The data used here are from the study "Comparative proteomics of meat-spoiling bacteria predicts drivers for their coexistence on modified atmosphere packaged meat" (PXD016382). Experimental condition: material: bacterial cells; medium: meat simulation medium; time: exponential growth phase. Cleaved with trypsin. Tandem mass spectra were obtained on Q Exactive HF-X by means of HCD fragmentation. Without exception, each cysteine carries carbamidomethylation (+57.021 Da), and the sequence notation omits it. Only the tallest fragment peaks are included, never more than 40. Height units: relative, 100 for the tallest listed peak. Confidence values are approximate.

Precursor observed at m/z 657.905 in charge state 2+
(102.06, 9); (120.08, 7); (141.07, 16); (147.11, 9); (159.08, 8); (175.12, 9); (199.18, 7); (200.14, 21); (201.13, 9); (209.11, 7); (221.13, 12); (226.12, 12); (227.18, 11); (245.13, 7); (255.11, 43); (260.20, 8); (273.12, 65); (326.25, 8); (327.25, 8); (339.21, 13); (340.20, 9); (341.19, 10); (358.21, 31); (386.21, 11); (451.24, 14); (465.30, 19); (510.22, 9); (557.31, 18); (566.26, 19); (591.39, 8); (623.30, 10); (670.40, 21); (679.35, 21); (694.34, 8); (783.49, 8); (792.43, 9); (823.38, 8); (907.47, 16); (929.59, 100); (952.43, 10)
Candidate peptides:
  GTNIPQLFAILK | confident, 99%
Chemical formula: C62H103N15O16
Backbone bonds with an ion: 6 of 11
Protein match: MurR/RpiR family transcriptional regulator (RAK27_00210, A0AAW9JZW6)
Protein positions: 191-202
Protein's organism: Carnobacterium maltaromaticum
Measured neutral mass: 1313.795 Da
Assigned peaks: imm(F) 120.08 | b2-H2O 141.07 | y1 147.11 | b2 159.08 | int(IL-CO) 199.18 | int(PQ) 226.12 | int(IL) 227.18 | a3 245.13 | b3-H2O 255.11 | y2 260.20 | b3 273.12 | int(IPQ) 339.21 | a4 358.21 | b4 386.21 | y8 2+ 465.30 | int(PQLFA) 557.31 | y5 591.39 | int(PQLFAI) 670.40 | y8 929.59
Probable co-eluting peptide: AHWDIAEELDILDFER/3 at m/z 657.99, with y1 175.12 | b2 209.11 | y3 451.24 | b4 510.22 | y4 566.26 | b5 623.30 | y5 679.35 | b6 694.34 | y6 792.43 | b7 823.38 | y7 907.47 | b8 952.43